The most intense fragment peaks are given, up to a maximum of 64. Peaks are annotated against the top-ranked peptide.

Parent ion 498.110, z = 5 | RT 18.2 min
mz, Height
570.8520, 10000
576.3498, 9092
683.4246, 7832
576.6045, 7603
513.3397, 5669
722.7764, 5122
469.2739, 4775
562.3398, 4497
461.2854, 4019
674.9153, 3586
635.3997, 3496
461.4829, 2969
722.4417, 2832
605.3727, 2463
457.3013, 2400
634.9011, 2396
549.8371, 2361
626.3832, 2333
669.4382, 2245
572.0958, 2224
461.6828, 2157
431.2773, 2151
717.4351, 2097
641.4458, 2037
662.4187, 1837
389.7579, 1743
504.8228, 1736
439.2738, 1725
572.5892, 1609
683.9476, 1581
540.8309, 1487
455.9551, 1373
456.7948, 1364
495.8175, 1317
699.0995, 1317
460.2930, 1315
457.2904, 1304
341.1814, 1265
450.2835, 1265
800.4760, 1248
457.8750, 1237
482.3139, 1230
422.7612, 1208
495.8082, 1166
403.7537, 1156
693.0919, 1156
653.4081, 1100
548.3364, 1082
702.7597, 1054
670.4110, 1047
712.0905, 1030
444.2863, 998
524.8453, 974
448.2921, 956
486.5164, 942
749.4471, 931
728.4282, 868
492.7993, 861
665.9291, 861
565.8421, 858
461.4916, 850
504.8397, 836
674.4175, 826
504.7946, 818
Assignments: y7++ (456.79); y8++ +I (513.34); y9++ +D (570.85); y10++ +K (634.90); y11++ +P (683.42); y11+++ (455.96); y18+++ (722.44); y19^5 +H (461.29); b8++ (439.27); b9++ +I (495.82); y8-NH3++ (504.82); y9-NH3++ (562.34); y10-NH3++ (626.38); y11-H2O++ (674.42); y11-NH3++ (674.92); int PKD (341.18); int IHAK (450.28); y19^5 isotope (461.48); y19^5 2nd isotope (461.68); y10++ isotope (635.40); y18+++ isotope (722.78)
Assignment: AIHAKRVTIMPKDIQLARRIR
Chance of being right: 90%
Modifications: none
Formula: C109H196N38O26S
Monoisotopic mass: 2485.4904 Da
Bonds covered: 9 of 20
Neutral mass: 2485.514 Da

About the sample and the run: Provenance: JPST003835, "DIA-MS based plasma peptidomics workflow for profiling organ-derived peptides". The specimen is from Mus musculus. Conditions of this sample: material: liver; extract: endogenous peptide extract. Proteolytic digestion was not part of the sample preparation. Spectrometer: timsTOF HT.